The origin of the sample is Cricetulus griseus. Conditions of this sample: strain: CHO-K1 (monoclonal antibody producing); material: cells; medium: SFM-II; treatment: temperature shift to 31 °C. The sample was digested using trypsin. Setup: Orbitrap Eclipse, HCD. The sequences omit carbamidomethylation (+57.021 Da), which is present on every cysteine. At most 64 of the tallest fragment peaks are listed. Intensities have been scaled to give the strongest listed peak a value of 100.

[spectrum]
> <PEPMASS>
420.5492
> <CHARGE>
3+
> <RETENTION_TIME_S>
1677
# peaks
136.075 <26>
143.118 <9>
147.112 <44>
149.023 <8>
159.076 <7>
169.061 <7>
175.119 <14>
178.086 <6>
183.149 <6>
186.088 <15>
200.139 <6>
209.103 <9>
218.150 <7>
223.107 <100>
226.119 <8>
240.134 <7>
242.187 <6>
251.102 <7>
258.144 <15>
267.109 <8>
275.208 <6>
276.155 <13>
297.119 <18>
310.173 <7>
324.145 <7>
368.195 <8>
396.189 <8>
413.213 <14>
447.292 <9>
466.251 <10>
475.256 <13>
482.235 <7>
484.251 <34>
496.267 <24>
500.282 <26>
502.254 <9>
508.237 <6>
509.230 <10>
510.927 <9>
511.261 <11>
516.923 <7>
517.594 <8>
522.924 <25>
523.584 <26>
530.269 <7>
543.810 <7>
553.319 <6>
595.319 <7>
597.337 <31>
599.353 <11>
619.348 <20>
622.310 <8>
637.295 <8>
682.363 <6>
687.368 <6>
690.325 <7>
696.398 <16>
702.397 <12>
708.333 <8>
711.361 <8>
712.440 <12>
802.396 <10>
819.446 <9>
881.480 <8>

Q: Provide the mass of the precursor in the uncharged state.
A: 1258.626 Da [(m/z − 1.00728) × 3].

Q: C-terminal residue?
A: Lysine, i.e. K.

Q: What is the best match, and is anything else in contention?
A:
1) SYQGQVIAHEK (very strong)

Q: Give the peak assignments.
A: y1 = 147.11 | y2 = 276.16 | y3 = 413.21 | y4 = 484.25 | y5 = 597.34 | y6 = 696.40 | y8 = 881.48 | b2 = 251.10 | y2-H2O = 258.14 | y3-NH3 = 396.19 | y9-H2O 2+ = 496.27 | a2 = 223.11 | int. QG = 186.09 | int. AH = 209.10 | int. HE = 267.11 | imm Y = 136.08